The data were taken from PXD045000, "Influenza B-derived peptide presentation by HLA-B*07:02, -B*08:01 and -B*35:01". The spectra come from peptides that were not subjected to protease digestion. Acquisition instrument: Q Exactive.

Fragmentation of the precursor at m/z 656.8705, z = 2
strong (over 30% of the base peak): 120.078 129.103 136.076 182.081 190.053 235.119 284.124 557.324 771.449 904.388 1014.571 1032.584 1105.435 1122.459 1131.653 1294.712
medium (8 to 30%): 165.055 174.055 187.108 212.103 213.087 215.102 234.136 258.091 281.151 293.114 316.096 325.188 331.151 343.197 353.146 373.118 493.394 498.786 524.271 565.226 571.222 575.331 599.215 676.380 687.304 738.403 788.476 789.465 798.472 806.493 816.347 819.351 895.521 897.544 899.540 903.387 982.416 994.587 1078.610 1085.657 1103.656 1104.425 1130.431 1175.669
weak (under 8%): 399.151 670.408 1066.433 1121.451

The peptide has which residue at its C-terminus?
It is tyrosine (Y).

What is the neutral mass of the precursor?
Take the m/z, subtract 1.00728, multiply what remains by 2, and you get 1311.726 Da.

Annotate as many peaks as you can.
182.081  y1
281.151  y2
524.271  y4
738.403  y6
1078.610  y9
1175.669  y10
235.119  b2
575.331  b5
676.380  b6
789.465  b7
1032.584  b9
1131.653  b10
331.151  b3-H2O
557.324  b5-H2O
771.449  b7-H2O
899.540  b8-H2O
1014.571  b9-H2O
1103.656  a10
187.108  internal DV-CO
212.103  internal PN
215.102  internal DV
325.188  internal PNI
343.197  internal KDV
136.076  imm. Y

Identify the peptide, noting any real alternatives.
HPNIITLKDVY [very high, 99%]